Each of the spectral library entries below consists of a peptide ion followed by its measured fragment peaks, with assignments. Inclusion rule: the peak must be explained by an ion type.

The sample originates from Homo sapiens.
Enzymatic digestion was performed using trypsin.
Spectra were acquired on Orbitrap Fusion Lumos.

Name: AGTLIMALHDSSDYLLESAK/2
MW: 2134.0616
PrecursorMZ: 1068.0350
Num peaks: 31
212.102 16 b3-H2O
218.149 18 y2
230.113 37 b3
305.182 57 y3
315.202 21 a4
325.186 45 b4-H2O
343.198 39 b4
428.285 27 a5
434.223 38 y4
438.270 12 b5-H2O
456.280 32 b5
547.309 27 y5
587.324 19 b6
640.348 32 b7-H2O
656.812 15 b13++
658.362 29 b7
823.452 28 y7
908.492 17 b9
1023.528 16 b10
1032.523 12 y19++
1059.532 15 parent-NH3++
1112.554 39 y10
1227.574 68 y11
1312.619 30 b13
1364.633 100 y12
1475.685 36 b14
1477.720 57 y13
1548.752 42 y14
1588.760 38 b15
1679.792 60 y15
1792.884 19 y16
Certainty: near certain

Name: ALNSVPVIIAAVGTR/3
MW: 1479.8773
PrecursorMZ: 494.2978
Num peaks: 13
157.133 60 a2
175.118 24 y1
185.128 16 b2
301.152 18 int. NSV
333.189 38 y3
432.256 47 y4
467.259 27 b5-H2O
485.270 23 b5
574.330 100 y6
687.416 50 y7
776.454 16 b8-H2O
800.501 17 y8
996.625 34 y10
Certainty: near certain